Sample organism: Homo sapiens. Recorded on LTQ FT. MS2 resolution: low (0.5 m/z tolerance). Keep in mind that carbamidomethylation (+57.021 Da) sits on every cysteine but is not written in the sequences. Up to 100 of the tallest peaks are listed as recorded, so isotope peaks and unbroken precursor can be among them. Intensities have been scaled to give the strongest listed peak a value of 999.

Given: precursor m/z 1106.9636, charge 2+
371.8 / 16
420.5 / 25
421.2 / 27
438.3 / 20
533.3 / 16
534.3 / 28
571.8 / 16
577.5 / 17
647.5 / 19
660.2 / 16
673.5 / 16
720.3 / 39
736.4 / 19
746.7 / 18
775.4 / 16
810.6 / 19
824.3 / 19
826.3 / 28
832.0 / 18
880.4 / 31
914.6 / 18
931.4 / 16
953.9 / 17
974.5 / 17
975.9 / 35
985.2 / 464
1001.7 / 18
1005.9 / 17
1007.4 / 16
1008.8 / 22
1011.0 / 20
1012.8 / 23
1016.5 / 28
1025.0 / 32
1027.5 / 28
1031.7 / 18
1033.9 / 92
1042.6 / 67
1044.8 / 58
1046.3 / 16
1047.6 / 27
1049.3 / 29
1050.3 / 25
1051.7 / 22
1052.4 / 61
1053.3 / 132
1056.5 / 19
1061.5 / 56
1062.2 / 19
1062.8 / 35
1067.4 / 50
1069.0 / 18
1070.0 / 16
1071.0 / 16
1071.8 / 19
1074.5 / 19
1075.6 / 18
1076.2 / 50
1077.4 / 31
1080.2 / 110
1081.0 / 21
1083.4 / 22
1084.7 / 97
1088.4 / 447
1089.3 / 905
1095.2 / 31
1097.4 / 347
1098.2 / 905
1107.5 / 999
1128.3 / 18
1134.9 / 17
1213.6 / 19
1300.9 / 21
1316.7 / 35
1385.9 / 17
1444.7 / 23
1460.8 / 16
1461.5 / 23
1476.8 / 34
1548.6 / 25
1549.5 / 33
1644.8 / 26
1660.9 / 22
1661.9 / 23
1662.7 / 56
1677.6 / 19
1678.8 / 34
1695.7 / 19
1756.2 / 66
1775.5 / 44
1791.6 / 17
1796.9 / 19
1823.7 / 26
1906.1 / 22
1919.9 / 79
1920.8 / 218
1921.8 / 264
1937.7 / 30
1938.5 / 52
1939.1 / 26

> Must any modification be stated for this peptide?
Yes. The peptide carries the following: oxidation on K18.

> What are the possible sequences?
QDGHLWCSTTSNYEQDQK(ox) (confidence 99%)

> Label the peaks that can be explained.
421.2 = b4-NH3 | 438.3 = b4 | 720.3 = b6-NH3 | 826.3 = y6 | 880.4 = b7-NH3 | 985.2 = y16 2+ | 1027.5 = y8 | 1033.9 = y17-H2O 2+ | 1067.4 = b9-H2O | 1098.2 = prec-H2O 2+ | 1316.7 = y11 | 1476.8 = y12 | 1644.8 = y13-H2O

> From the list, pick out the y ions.
y6, y8, y11, y12 and y16.

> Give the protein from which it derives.
Fibronectin (FN1, P02751), residues 380 to 397.

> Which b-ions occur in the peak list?
b4.

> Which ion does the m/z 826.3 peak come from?
The ion at m/z 826.3 is y6, corresponding to the last 6 residues (YEQDQK), charge 1+.